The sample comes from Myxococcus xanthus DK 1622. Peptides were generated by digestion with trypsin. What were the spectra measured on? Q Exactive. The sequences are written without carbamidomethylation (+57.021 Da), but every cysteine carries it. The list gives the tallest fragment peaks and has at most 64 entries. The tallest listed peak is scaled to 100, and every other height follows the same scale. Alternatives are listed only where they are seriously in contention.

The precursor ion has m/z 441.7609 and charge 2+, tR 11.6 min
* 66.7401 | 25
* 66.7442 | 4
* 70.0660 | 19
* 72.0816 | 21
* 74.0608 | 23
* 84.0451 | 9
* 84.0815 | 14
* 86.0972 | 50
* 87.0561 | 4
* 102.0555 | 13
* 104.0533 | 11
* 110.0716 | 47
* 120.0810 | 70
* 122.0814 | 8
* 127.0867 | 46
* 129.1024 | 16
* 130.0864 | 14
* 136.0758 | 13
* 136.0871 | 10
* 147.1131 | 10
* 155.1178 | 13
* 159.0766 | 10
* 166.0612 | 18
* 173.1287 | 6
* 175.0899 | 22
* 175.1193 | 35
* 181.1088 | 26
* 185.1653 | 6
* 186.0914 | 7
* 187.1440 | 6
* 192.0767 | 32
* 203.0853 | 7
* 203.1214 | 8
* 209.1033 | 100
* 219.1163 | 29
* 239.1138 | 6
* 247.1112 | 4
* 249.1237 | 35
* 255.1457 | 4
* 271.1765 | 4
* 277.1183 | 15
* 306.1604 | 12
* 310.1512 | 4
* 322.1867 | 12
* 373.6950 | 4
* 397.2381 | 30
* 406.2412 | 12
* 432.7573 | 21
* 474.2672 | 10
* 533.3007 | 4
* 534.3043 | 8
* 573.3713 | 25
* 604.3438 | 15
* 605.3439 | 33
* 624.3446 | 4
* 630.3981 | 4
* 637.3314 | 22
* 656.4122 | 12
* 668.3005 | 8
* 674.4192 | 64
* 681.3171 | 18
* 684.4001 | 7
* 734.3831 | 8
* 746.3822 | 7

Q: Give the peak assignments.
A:
175.1193	y1 +R
573.3713	y5
674.4192	y6 +T
406.2412	y7^2 +H
209.1033	b2 +AH
310.1512	b3 +T
271.1765	y2-NH3
656.4122	y6-H2O
397.2381	y7-H2O^2
181.1088	a2
432.7573	parent-H2O^2
74.0608	T immonium
86.0972	L/I immonium
110.0716	H immonium

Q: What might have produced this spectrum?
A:
1. AHTATLLR: 99%

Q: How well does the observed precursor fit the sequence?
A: The mass error is -1.2 ppm, as the calculated m/z is 441.7614.

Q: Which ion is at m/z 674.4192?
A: The annotation at m/z 674.4192 is y6, which stands for the last 6 residues (TATLLR), charge 1+.

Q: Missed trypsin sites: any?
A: Missed cleavages: none.

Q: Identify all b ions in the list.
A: b2 and b3.